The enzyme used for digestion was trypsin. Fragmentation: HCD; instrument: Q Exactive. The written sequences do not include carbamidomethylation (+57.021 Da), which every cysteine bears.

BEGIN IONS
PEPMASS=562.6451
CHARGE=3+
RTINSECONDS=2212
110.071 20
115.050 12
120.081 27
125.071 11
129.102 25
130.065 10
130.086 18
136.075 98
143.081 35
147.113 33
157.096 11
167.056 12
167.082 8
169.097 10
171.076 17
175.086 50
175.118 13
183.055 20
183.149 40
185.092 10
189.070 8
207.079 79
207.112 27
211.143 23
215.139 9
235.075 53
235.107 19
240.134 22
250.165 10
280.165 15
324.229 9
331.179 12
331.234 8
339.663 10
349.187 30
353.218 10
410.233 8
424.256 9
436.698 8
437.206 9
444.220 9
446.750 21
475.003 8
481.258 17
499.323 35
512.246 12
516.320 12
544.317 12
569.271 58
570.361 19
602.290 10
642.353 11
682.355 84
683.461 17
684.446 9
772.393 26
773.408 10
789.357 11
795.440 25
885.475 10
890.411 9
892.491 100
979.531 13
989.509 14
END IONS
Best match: YERDPQTLLAPAALK, 0.90
PTMs: none
Formula: C76H124N20O23
Bond coverage: 5 of 14
Order taken from the database: Y1-Q6, T7-L9, P11-A12, A13-L14
Identified fragments:
136.075: immonium Y
499.323: y5
147.113: y1
129.102: y1-H2O
570.361: y6
130.086: y1-NH3
789.357: b6
250.165: y5^2
331.234: y3
436.698: b7-H2O^2